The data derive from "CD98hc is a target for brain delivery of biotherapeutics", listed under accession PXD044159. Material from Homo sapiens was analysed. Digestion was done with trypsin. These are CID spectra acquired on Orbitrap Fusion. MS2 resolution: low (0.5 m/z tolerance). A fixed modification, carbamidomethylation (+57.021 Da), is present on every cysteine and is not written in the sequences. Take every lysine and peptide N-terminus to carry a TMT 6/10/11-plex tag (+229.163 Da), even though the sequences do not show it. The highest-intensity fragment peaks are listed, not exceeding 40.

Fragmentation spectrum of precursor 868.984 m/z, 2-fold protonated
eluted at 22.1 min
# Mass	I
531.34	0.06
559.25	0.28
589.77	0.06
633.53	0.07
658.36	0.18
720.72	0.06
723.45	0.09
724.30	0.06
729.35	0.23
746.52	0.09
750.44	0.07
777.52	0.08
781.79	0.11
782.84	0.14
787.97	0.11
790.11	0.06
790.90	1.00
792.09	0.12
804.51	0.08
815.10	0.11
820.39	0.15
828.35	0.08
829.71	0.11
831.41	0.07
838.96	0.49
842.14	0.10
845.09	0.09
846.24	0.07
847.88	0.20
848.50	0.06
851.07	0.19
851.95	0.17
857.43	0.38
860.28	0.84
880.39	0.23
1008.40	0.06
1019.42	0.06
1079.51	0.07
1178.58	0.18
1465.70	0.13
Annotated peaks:
b3 559.25
y11++ 589.77
b4 658.36
b5 729.35
b13++ 781.79
b6 857.43
precursor-H2O++ 860.28
y8 880.39
y9 1008.40
y10 1079.51
y11 1178.58
b12 1465.70
Putative peptide: SLEVAQPGPSNRPR
Match confidence: probable
Modified residues: only the fixed ones; Theoretical neutral mass: 1735.9532 Da; Share of listed intensity explained: 41%; Backbone bonds with an ion: 6 of 13; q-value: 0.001; Source protein: Basement membrane-specific heparan sulfate proteoglycan core protein (HSPG2, P98160); Location: 1510-1523; Specificity: one end was not made by the enzyme; Order not shown by the fragments: S1-E3, P7-R12